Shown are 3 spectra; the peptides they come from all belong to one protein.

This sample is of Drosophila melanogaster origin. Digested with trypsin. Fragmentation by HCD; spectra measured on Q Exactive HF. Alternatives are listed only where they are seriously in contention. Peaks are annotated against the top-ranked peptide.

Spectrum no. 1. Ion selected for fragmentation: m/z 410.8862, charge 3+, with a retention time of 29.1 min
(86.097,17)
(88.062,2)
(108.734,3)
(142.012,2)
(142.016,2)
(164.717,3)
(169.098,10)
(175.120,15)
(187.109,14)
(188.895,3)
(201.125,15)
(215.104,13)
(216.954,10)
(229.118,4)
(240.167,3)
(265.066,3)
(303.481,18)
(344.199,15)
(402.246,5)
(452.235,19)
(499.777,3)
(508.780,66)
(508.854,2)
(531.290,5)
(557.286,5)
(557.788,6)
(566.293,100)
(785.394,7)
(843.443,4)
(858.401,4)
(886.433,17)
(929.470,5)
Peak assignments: 175.120 = y1 +R, 88.062 = y1^2, 402.246 = y3 +QV, 531.290 = y4 +E, 344.199 = y5^2 +R, 452.235 = y7^2 +TD, 508.780 = y8^2 +I, 566.293 = y9^2 +D, 215.104 = b2 +VD, 785.394 = y6-NH3, 886.433 = y7-NH3, 499.777 = y8-H2O^2, 557.286 = y9-H2O^2, 557.788 = y9-NH3^2, 187.109 = a2, 201.125 = int DI-CO, 229.118 = int DI, 86.097 = imm(L/I)
Suggested sequence: VDITDREQVR
Estimated probability: 0.99

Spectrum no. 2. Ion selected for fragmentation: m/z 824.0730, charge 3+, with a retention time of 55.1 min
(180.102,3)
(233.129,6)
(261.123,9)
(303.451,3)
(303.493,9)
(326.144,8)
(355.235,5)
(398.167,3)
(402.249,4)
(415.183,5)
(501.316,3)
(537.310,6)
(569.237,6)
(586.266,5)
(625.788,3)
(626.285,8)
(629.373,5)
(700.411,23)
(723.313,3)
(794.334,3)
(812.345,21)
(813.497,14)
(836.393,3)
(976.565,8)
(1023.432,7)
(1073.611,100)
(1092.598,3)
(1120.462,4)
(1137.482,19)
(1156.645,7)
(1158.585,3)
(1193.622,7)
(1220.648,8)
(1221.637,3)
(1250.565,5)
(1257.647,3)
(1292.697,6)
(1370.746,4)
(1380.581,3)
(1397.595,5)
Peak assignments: 402.249 = y4, 501.316 = y5 +V, 629.373 = y6 +Q, 700.411 = y7 +A, 813.497 = y8 +I, 976.565 = y9 +Y, 1073.611 = y10 +P, 537.310 = y10^2, 1220.648 = y11 +M[Oxidation], 415.183 = b4, 626.285 = b6 +PN, 812.345 = b8 +GE, 1023.432 = b10 +PN, 1137.482 = b11 +N, 1250.565 = b12 +L, 1397.595 = b13 +M[Oxidation], 1156.645 = y11-CH4SO, 794.334 = b8-H2O, 1120.462 = b11-NH3, 1380.581 = b13-NH3, 233.129 = int PY-CO, 261.123 = int PY, 326.144 = int PNN, 398.167 = int PNGE, 586.266 = int PNNLM[Oxidation]
Suggested sequence: IGEDPNGEPNNLM[Oxidation]PYIAQVAVGR
Estimated probability: 0.99

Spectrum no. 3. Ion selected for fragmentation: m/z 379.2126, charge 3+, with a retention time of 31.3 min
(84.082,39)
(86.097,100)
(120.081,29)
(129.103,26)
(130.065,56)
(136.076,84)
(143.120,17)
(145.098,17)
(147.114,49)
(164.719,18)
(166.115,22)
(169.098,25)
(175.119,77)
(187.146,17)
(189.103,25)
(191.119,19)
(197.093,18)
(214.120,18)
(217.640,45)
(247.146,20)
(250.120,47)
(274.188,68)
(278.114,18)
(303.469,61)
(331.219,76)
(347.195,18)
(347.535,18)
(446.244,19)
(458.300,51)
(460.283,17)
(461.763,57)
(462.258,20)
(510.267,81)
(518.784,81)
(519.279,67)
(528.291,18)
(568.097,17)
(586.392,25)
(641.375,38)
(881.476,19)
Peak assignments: 175.119 = y1 +R, 331.219 = y2 +R, 166.115 = y2^2, 446.244 = y3 +D, 461.763 = y7^2, 518.784 = y8^2 +N, 214.120 = b2 +VN, 528.291 = y4-NH3, 641.375 = y5-NH3, 510.267 = y8-NH3^2, 197.093 = b2-NH3, 250.120 = int NY-CO, 278.114 = int NY, 86.097 = imm(L/I), 136.076 = imm(Y)
Suggested sequence: VNYTLVDRR
Estimated probability: 0.99

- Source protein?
  UDP-glucose 4-epimerase (Gale, Q9W0P5).

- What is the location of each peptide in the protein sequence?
  VDITDREQVR (66-75), IGEDPNGEPNNLMPYIAQVAVGR (198-220), VNYTLVDRR (295-303).

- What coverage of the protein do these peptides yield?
  42 out of 350 residues (12%).